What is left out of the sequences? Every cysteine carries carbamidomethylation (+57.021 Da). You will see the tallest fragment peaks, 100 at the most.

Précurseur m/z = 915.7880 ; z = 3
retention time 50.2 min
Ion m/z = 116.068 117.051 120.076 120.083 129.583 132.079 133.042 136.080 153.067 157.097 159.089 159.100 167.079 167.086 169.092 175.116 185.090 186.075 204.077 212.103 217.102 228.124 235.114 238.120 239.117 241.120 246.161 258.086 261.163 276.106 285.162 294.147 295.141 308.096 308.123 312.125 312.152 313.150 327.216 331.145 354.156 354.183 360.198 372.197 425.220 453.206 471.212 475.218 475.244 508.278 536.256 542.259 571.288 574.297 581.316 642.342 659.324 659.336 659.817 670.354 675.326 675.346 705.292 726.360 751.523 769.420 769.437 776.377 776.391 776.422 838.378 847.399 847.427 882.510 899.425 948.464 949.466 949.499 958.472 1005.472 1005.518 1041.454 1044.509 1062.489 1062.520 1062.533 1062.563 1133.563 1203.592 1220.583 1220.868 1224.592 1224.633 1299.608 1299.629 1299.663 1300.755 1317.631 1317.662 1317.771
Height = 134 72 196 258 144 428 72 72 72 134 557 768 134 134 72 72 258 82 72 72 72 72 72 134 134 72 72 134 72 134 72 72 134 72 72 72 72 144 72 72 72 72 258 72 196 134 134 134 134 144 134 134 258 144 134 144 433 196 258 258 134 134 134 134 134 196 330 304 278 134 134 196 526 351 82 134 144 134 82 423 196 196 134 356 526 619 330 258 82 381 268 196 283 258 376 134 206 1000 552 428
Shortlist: {"AGGGSLQVVISESGWPSAGGTATTVDNAR": "99%"}
PTMs: none
Error: +2.0 ppm
Matched intensity: 40%
Bond coverage: 18 of 28
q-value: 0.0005
Measured neutral mass: 2744.342 Da
Matched peaks: 175.12: y1; 246.16: y2; 360.20: y3; 475.22: y4; 238.12: y4++; 574.30: y5; 675.35: y6; 776.39: y7; 847.43: y8; 948.46: y9; 1005.52: y10; 1062.52: y11; 1133.56: y12; 1220.58: y13; 1317.63: y14; 659.32: y14++; 571.29: b7; 670.35: b8; 769.42: b9; 882.51: b10; 1044.51: y11-H2O; 1203.59: y13-NH3; 1299.63: y14-H2O; 312.13: b5-H2O; 425.22: b6-H2O; 1224.63: b14-H2O; 313.15: internal PSAG; 331.15: internal SGW; 159.09: imm. W; 659.82: y14++ 13C; 949.47: y9 13C

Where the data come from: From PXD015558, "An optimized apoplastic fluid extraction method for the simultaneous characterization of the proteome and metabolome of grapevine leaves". The sample under study is from Vitis vinifera. The study optimises a vacuum-infiltration-centrifugation method to extract apoplastic fluid from grapevine leaves for simultaneous proteome and metabolome profiling. Two cultivars, Trincadeira and Regent, were sampled from clonal plants. Proteins were fractionated by 1D gel and digested in-gel. The proteins underwent trypsin digestion. For these measurements the instrument was TripleTOF 6600.